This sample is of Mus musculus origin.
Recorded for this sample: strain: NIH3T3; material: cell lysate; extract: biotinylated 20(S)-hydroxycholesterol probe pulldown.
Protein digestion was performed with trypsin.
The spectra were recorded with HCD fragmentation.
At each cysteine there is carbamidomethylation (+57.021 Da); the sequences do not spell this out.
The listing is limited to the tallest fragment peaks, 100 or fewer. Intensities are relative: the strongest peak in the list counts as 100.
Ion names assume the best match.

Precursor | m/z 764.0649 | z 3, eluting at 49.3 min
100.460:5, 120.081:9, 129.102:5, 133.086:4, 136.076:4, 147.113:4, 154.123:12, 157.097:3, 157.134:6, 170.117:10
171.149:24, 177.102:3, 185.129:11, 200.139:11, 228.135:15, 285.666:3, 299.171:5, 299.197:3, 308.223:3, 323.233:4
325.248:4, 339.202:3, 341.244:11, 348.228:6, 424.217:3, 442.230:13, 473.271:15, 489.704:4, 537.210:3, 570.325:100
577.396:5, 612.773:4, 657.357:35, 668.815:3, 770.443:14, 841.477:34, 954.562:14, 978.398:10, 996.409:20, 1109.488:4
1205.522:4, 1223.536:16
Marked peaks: 120.081 F immonium, 129.102 y1-H2O, 147.113 y1, 157.134 internal AL-CO, 177.102 a2, 185.129 internal AL, 228.135 y4-H2O^2, 285.666 y5^2, 299.171 internal ALN, 424.217 internal PPTQ, 473.271 y4, 537.210 b6, 570.325 y5, 657.357 y6, 770.443 y7, 841.477 y8, 954.562 y9, 978.398 b11-H2O, 996.409 b11, 1109.488 b12, 1205.522 b13-H2O, 1223.536 b13
Interpretation: GFGGAM(+15.99)TDATALNILALSPPTQK (high)
Mods: oxidation on M6
Molecular formula: C100H164N26O33S
Monoisotopic mass: 2289.1675 Da
Error: +2.4 ppm
Share of listed intensity explained: 71%
Bond coverage: 11 of 22
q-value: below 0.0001
Protein: Lysosomal acid glucosylceramidase (Gba1, P17439)
Residues whose order the peaks leave open: G1-M6, T7-A11, P20-Q22